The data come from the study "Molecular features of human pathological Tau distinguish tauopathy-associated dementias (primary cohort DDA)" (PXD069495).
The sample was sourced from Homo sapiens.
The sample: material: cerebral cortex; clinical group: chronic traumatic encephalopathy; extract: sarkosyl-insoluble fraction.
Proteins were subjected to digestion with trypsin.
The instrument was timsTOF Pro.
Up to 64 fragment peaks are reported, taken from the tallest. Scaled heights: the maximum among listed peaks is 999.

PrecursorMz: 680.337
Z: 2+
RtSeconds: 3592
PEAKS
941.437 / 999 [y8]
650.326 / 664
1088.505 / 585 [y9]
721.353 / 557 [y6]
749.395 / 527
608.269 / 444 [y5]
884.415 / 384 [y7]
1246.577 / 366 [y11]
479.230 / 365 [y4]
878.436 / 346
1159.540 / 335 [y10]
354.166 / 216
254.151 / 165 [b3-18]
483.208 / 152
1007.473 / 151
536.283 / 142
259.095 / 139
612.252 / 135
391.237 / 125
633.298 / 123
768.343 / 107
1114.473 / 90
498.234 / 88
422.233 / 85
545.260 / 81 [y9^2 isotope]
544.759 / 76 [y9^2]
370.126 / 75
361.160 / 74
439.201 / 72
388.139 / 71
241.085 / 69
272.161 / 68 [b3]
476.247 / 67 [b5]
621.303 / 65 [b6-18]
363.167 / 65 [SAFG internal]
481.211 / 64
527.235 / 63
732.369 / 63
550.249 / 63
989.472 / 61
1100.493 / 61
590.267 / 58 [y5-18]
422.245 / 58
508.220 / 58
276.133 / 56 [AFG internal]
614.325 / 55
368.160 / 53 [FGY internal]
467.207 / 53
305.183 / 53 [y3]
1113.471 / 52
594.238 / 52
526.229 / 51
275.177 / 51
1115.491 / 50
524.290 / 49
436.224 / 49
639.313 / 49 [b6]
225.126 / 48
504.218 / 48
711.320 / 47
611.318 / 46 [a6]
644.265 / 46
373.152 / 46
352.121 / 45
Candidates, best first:
1) ISAFGYLEC(+71.04)SAK (confident)
Mods: propionamide on C9
Formula: C61H94N14O19S
Intensity explained: 51%
Cleavages seen: 9 of 11
Protein: Rho-related GTP-binding protein RhoC (RHOC, P08134)
Position in protein: 151-162
Taxon: Homo sapiens
Measured neutral mass: 1358.659 Da
Order not fixed by the main ion series: S10-K12